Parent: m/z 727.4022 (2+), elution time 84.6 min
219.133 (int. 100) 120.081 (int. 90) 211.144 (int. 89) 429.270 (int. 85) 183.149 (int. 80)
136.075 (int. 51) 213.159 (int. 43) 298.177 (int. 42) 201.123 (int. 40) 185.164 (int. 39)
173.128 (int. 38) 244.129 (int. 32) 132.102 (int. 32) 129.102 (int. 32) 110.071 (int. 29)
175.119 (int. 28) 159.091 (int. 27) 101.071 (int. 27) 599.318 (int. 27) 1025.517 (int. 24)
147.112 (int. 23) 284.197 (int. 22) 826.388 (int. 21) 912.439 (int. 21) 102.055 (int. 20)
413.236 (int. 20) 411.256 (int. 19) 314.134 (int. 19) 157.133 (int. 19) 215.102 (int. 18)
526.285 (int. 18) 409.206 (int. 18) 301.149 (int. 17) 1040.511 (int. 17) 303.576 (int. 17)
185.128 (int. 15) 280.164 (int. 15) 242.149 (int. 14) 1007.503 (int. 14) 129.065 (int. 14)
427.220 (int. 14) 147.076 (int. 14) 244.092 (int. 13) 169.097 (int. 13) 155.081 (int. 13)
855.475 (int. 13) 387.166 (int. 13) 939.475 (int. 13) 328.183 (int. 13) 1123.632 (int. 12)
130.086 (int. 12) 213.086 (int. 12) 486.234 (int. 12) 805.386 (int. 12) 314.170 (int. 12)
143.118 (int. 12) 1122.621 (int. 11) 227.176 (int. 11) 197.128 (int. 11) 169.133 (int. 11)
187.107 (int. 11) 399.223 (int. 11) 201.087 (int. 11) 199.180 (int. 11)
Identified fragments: y1 at 132.102, y2 at 219.133, y4 at 429.270, y8 at 855.475, b2 at 213.159, b3 at 284.197, b4 at 413.236, b5 at 599.318, b8 at 912.439, b9 at 1025.517, y2-H2O at 201.123, y4-H2O at 411.256, b9-H2O at 1007.503, a2 at 185.164, int. PLS-H2O at 280.164, int. PLS at 298.177, int. PDT at 314.134, int. LAE at 314.170, int. AEW at 387.166, int. PDTL at 427.220, imm. E at 102.055, imm. W at 159.091
Peptide call: VLAEWPDTLPLSL
Confidence: almost certain
Modifications: none
Formula: C69H108N14O20
Monoisotopic mass: 1452.7864 Da
Matched intensity: 41%
Backbone bonds with an ion: 8 of 12
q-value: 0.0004
Specificity: one end was not made by the enzyme

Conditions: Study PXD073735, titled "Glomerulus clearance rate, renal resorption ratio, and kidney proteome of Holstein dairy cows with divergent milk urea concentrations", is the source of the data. Species of origin: Bos taurus. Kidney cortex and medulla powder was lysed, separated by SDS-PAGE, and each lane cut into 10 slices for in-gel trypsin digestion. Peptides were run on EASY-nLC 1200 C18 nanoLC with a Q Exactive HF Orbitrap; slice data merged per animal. Sample details: strain: German Holstein; material: kidney cortex and medulla; medium: total mixed ration, 15% crude protein. Peptides were generated by digestion with trypsin. The measurements were made on Q Exactive HF.